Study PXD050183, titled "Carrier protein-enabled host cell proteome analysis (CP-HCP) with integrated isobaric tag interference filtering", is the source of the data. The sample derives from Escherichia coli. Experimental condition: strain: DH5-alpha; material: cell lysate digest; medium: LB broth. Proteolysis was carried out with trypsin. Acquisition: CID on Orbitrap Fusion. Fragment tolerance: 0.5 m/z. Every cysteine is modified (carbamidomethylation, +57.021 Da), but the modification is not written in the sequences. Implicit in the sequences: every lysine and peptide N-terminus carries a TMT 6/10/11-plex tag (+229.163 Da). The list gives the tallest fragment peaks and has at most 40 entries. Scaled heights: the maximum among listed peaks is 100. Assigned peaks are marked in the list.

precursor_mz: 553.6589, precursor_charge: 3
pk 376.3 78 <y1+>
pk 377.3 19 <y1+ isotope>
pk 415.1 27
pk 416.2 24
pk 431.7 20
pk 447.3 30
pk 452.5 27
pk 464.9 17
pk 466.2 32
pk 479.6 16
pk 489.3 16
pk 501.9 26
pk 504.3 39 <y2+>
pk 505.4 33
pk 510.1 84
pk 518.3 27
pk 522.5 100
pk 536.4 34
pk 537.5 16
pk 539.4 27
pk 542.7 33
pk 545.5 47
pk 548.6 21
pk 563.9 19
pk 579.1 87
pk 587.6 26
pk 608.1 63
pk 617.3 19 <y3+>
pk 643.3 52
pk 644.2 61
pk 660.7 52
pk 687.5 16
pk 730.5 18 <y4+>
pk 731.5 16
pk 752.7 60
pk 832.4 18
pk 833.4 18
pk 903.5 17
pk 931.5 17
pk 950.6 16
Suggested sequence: EGEPMGVIIQK
Estimated probability: 90%
Modified residues: only the fixed ones
Molecular formula: C68[13C]8H129N15[15N]2O21S
Calculated monoisotopic mass: 1657.9479 Da
Mass error: +4.2 ppm
Share of listed intensity explained: 13%
Bond coverage: 4 of 10
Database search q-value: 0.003
Order not shown by the fragments: E1-V7